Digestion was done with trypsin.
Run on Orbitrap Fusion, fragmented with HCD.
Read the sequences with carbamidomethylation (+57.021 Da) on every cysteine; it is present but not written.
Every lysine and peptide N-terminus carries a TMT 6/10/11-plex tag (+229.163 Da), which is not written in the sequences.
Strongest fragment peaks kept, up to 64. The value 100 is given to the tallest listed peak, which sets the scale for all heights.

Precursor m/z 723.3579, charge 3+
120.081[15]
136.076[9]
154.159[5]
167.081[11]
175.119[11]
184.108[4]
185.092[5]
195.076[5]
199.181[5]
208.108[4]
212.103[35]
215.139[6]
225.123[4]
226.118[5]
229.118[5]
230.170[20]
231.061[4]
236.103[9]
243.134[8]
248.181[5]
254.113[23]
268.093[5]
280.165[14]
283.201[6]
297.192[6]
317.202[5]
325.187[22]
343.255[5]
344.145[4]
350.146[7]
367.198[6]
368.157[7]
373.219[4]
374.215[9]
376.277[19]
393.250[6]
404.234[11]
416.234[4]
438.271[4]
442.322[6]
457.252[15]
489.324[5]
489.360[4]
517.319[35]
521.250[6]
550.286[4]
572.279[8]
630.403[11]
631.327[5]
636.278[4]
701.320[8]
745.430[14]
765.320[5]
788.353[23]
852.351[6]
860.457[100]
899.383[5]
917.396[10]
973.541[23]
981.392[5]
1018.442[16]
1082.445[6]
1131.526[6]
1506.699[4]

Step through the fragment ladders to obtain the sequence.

The neutral mass of the precursor (m/z 723.3579, 3+) is 2167.052 Da.

y ions: C-terminus first, starting mass water plus a proton (19.018):
y1 175.119: +156.101 = R
y3 374.215: +199.096 = a mass that would fit A + Q
y4 521.250: +147.035 = M(+15.99)
y5 636.278: +115.028 = D
y6 765.320: +129.042 = E
y7 852.351: +87.031 = S
y8 981.392: +129.041 = E
y9 1082.445: +101.053 = T
Between the last y ion and the whole peptide (MH+): 1085.61 = an unread stretch

Here is the b series, read from the N-terminus and starting from a proton (1.007):
b1 317.202: +316.195 = S with the terminal +229.16
b2 404.234: +87.032 = S
b3 517.319: +113.085 = L/I
b4 630.403: +113.084 = L/I
b5 745.430: +115.027 = D
b6 860.457: +115.027 = D
b7 973.541: +113.084 = L/I

Between the cleavages of b 973.541 and y 1082.445, by the precursor mass: 113.08 = L/I

So far the sequence reads SSLLDDLLTESEDM(ox)[gap 199.096]R, with masses in place of the unread parts. L = Leu or Ile.

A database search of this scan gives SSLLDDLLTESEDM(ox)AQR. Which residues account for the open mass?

- AQ: calculated 199.096, observed 199.096
Calculated mass 2167.052 Da; observed 2167.052 Da.

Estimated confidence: 99%
Interpreted peaks:
175.12 y1
230.17 whole tag
317.20 b1
344.15 internal-LDD
374.22 y3
404.23 b2
457.25 y4-CH4SO
489.32 a3
517.32 b3
521.25 y4
572.28 y5-CH4SO
630.40 b4
636.28 y5
701.32 y6-CH4SO
745.43 b5
765.32 y6
788.35 y7-CH4SO
852.35 y7
860.46 b6
917.40 y8-CH4SO
973.54 b7
981.39 y8
1018.44 y9-CH4SO
1082.45 y9
1131.53 y10-CH4SO